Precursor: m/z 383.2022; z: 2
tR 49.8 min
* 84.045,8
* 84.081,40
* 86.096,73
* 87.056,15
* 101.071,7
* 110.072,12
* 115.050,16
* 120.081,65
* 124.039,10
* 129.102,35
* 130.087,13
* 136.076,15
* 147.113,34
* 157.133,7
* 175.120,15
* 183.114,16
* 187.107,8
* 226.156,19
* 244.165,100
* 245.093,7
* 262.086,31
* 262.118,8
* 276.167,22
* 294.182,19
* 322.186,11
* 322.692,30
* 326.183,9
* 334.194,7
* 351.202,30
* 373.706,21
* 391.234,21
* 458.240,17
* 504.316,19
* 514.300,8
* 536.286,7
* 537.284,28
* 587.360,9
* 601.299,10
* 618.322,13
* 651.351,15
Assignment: GGM[Oxidation]LFPK
Probability correct: 0.99
PTMs: oxidation on M3; Formula: C35H56N8O9S; Theoretical neutral mass: 764.3891 Da; Mass error: +1.0 ppm; Intensity explained: 68%; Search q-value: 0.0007; Species: Mus musculus; Order not shown by the fragments: none
Assignments: 147.113: y1, 244.165: y2, 391.234: y3, 504.316: y4, 651.351: y5, 326.183: y5++, 115.050: b2, 262.086: b3, 129.102: y1-H2O, 130.087: y1-NH3, 226.156: y2-H2O, 587.360: y5-CH4SO, 294.182: y5-CH4SO++, 458.240: b5-CH4SO, 87.056: a2, 351.202: prec-CH4SO++, 84.081: imm K-NH3, 86.096: imm L/I, 120.081: imm F

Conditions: The specimen is from Mus musculus. Proteolysis was carried out with trypsin. Fragmentation by HCD; spectra measured on Orbitrap Exploris 480.